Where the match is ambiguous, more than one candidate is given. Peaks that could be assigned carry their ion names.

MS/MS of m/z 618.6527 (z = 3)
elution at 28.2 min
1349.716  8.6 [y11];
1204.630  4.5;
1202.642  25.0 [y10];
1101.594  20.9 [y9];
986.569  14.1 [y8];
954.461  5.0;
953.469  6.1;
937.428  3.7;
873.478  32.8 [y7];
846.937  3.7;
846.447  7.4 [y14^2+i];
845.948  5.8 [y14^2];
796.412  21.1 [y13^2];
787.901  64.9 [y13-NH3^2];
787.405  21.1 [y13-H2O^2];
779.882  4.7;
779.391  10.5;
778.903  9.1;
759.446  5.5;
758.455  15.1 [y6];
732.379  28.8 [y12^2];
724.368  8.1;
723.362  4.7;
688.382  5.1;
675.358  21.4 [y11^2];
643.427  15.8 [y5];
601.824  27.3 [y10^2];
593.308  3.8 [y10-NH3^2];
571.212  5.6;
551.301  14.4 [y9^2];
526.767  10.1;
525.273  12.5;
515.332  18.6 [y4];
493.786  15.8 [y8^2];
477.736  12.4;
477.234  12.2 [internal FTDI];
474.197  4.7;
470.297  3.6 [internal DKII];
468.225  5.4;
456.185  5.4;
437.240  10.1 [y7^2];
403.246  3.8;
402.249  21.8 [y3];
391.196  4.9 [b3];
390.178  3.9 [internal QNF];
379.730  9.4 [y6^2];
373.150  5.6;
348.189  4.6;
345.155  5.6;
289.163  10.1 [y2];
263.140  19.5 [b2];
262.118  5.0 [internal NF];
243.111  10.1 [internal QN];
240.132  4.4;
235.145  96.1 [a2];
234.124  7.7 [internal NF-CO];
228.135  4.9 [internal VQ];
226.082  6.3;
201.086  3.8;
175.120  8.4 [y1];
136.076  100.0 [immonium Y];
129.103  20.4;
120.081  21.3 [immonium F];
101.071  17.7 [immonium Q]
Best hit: YVQNFTDIDDKIINR
Confidence: confident
Also possible: nothing close
Modifications: none
Calculated mass: 1852.9319 Da
Error: +2.3 ppm
Share of listed intensity explained: 81%
Backbone bonds with an ion: 14 of 14
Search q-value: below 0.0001
From protein: Cysteine--tRNA ligase (cysS, A0A1M6G3N2)
Position in protein: 62-76
Precursor neutral mass: 1852.936 Da

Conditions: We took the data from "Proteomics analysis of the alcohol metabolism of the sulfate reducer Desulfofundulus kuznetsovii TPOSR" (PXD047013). The sample was obtained from Desulfofundulus sp. TPOSR. The sample: strain: TPOSR (DSM 110707); genome: GCF_011393055.1; material: cells; treatment: lactate (20 mM) as electron donor; time: mid-exponential phase. Cleaved with trypsin. Acquired on Orbitrap Exploris 480 with HCD.